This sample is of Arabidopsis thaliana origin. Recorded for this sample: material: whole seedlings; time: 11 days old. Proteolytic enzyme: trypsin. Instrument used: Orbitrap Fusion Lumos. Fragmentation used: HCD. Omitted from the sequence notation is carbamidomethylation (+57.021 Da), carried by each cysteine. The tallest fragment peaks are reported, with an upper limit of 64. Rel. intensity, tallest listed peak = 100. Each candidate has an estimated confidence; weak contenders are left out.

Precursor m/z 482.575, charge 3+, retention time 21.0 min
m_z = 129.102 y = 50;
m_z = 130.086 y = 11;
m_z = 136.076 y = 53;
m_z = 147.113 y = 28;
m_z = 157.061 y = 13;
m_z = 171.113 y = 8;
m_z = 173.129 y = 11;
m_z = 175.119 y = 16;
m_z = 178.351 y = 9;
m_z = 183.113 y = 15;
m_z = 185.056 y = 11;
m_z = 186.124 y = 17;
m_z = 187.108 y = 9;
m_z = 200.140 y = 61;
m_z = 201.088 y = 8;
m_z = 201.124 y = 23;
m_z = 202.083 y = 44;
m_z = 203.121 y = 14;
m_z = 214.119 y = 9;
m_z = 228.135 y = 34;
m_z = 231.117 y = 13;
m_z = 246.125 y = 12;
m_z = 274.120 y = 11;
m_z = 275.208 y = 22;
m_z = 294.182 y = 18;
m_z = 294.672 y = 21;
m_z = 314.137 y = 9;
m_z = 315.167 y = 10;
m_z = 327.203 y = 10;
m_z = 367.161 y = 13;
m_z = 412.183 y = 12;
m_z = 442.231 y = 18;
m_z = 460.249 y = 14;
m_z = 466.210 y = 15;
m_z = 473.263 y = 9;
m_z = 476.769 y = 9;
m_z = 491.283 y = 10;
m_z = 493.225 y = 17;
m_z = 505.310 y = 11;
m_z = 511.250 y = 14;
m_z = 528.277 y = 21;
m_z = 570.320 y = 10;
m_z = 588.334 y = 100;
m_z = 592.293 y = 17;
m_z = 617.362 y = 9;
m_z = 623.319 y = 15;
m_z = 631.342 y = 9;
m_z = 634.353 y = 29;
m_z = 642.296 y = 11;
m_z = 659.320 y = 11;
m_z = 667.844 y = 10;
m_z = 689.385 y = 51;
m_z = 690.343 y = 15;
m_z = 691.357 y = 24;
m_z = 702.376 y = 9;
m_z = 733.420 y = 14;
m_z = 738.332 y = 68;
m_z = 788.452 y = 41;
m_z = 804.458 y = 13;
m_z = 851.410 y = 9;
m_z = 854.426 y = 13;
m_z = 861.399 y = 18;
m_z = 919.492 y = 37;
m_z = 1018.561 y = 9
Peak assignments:
m/z 129.10: y1-H2O
m/z 130.09: y1-NH3
m/z 136.08: immonium Y
m/z 147.11: y1
m/z 186.12: b2
m/z 493.23: b4
m/z 592.29: b5
m/z 691.36: y6
m/z 738.33: b6-NH3
m/z 854.43: y7
Best hit: KGCFVYSDQTLK (confidence 0.99)
Modified residues: only the fixed ones | Molecular formula: C64H100N16O20S | Monoisotopic mass: 1444.7021 Da | Cleavages seen: 5 of 11 | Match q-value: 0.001 | Measured neutral mass: 1444.703 Da | Order not shown by the fragments: K1-G2, C3-F4, S7-L11
Probably mixed in: AKDEQAAEEFAVETTKR/4 at m/z 481.49, with y1 175.12, b2 200.14, b3 315.17, y4 505.31, y5 634.35, y6 733.42, y7 804.46